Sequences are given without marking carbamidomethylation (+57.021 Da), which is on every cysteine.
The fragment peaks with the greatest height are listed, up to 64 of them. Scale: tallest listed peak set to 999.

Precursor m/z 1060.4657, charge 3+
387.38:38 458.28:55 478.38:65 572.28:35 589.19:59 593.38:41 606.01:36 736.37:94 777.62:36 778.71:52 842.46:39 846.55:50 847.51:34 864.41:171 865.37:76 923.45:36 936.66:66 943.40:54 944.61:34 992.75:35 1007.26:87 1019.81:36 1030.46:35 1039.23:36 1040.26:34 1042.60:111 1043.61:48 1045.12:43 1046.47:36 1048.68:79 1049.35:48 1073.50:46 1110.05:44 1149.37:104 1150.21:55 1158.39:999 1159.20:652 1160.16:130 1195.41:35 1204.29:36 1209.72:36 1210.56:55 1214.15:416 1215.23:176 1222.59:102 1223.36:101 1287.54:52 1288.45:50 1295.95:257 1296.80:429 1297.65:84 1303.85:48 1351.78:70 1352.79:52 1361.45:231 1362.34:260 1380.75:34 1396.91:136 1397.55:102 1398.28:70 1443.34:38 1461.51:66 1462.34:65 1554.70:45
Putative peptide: CPEAMFQPSFLGMESSGIHETSYN(deam)SIMK - 0.95
Molecular formula: C137H207N33O46S4 | Precursor error: -0.1 ppm | Share of listed intensity explained: 43% | Backbone bonds with an ion: 15 of 27 | Neutral mass: 3178.375 Da
Fragment annotation:
387.38 38 b3+
458.28 55 b4+
478.38 65 y4+
572.28 35 ?
589.19 59 b5+
593.38 41 y5+
606.01 36 ?
736.37 94 b6+
777.62 36 ?
778.71 52 ?
842.46 39 y15++
846.55 50 ?
847.51 34 ?
864.41 171 b7+
865.37 76 b7+ isotope
923.45 36 ?
936.66 66 y17++
943.40 54 b8-H2O+
944.61 34 ?
992.75 35 ?
1007.26 87 y27+++
1019.81 36 ?
1030.46 35 b9-H2O+
1039.23 36 ?
1040.26 34 ?
1042.60 111 ?
1043.61 48 ?
1045.12 43 ?
1046.47 36 ?
1048.68 79 b9+
1049.35 48 ?
1073.50 46 y9+
1110.05 44 ?
1149.37 104 ?
1150.21 55 ?
1158.39 999 y21++
1159.20 652 ?
1160.16 130 ?
1195.41 35 ?
1204.29 36 ?
1209.72 36 ?
1210.56 55 y10+
1214.15 416 ?
1215.23 176 ?
1222.59 102 y22++
1223.36 101 ?
1287.54 52 ?
1288.45 50 ?
1295.95 257 y23++
1296.80 429 ?
1297.65 84 ?
1303.85 48 ?
1351.78 70 b24++
1352.79 52 ?
1361.45 231 y24++
1362.34 260 ?
1380.75 34 y12+
1396.91 136 y25++
1397.55 102 ?
1398.28 70 ?
1443.34 38 ?
1461.51 66 ?
1462.34 65 ?
1554.70 45 y14+

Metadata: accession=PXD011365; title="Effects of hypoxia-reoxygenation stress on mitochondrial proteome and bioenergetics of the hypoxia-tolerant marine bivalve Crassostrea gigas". The sample is from Magallana gigas. Conditions of this sample: material: gill mitochondria; extract: phosphoprotein-enriched mitochondrial proteins. Proteins were cut into peptides with trypsin. Fragment masses are of low resolution, good to about 0.5 m/z.